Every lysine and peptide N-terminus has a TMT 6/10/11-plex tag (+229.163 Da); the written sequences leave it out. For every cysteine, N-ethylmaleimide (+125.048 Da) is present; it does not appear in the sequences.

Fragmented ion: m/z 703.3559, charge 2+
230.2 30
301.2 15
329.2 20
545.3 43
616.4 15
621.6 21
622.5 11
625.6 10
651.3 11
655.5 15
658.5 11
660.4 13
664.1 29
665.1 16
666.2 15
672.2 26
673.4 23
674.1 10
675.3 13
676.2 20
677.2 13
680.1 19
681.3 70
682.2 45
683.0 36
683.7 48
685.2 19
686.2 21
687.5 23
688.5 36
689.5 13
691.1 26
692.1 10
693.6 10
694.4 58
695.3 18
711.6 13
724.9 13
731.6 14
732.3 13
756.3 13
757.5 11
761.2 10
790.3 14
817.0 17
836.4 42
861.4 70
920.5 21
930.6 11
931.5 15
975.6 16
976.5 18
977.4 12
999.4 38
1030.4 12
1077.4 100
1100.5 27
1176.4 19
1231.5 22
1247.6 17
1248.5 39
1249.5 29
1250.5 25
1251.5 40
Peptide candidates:
#1 VSEAGYYTMR	99%
Modifications: only the fixed ones; Formula: C59[13C]4H97N14[15N]O19S; Error: +4.4 ppm; Intensity explained: 30%; Cleavages seen: 7 of 9; Source protein: Platelet-derived growth factor receptor beta (Pdgfrb, P05622); Neutral mass: 1404.697 Da; Order taken from the database: S2-E3, G5-Y6
Peak identities:
301.2,a1
329.2,b1
545.3,b3
616.4,b4
694.4,prec-H2O^2
790.3,y6
836.4,b6
861.4,y7
999.4,b7
1077.4,y9
1100.5,b8
1231.5,b9

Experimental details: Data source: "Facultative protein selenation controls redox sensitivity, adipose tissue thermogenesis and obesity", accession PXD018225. The material is from Mus musculus. The peptides result from digestion with trypsin. MS instrument: LTQ Orbitrap Velos | fragmentation: CID. MS2 resolution: low (0.5 m/z tolerance).